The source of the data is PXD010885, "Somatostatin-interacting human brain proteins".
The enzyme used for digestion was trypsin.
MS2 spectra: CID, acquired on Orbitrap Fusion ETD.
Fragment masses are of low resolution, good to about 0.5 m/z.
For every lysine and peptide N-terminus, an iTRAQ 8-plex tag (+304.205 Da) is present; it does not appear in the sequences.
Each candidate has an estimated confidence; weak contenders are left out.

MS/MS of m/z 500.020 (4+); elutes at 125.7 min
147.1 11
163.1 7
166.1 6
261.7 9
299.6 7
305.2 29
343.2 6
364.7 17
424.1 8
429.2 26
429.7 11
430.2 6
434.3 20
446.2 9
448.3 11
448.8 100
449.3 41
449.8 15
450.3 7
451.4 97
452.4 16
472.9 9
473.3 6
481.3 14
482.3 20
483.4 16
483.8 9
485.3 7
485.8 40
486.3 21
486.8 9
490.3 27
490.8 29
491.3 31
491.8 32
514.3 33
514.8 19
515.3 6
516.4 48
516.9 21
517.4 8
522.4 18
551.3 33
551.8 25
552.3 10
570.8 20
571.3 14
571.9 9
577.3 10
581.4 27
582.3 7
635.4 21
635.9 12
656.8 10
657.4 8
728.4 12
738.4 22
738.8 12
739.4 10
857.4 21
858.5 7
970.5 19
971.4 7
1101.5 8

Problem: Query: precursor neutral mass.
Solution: Evaluating 4 × (m/z − 1.00728) gives 1996.051 Da.

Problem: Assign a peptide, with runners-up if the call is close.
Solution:
1. EFFEIMPNYAK (prob. 0.99)

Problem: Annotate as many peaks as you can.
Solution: {"y5++": 448.8, "y1": 451.4, "b5++": 485.8, "y6++": 514.3, "b6++": 551.3, "b2": 581.4, "b9++": 738.4, "y8++": 635.4, "b4": 857.4, "b1": 434.3, "y7++": 570.8, "b5": 970.5, "y2": 522.4, "y1 M+1": 452.4, "b3": 728.4, "b8++": 656.8, "y2++": 261.7, "b6": 1101.5, "b5 M+1": 971.4, "b2 M+1": 582.3, "b4 M+1": 858.5, "y3++": 343.2}